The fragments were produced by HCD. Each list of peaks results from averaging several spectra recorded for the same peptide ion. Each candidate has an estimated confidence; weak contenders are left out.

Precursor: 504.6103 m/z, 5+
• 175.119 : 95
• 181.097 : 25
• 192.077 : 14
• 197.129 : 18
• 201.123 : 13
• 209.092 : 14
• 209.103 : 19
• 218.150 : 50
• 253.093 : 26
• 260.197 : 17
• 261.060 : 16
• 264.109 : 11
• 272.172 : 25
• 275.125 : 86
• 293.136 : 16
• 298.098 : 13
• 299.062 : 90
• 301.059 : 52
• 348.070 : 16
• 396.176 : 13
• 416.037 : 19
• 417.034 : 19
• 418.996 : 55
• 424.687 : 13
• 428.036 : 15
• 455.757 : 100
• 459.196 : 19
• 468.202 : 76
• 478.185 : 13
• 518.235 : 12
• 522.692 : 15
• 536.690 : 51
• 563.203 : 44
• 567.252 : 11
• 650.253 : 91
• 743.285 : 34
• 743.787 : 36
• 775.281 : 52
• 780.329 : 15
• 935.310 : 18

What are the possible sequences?
- Q(-17.03)PC(+57.02)HGPDC(+57.02)HLNEGVSGHSHHHH - very high

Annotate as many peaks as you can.
* 293.136 = y2 +HH
* 567.252 = y4 +HH
* 396.176 = y6^2+ +HS
* 424.687 = y7^2+ +G
* 468.202 = y8^2+ +S
* 209.092 = b2 +Q(-17.03)P
* 563.203 = b5 +C(+57.02)HG
* 775.281 = b7 +PD
* 935.310 = b8 +C(+57.02)
* 536.690 = b9^2+ +H
* 650.253 = b11^2+ +LN
* 743.285 = b13^2+ +EG
* 275.125 = y2-18
* 459.196 = y8-18^2+
* 181.097 = a2
* 743.787 = b13^2+ isotope

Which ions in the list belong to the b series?
b2, b5, b7, b8, b9, b11 and b13.

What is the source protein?
Zinc transporter ZitB (zitB, P75757), residues 292 to 313.

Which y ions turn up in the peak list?
y2, y4, y6, y7 and y8.

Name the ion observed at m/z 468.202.
m/z 468.202 is labelled y8^2+, which refers to the last 8 residues (SGHSHHHH), charge 2+.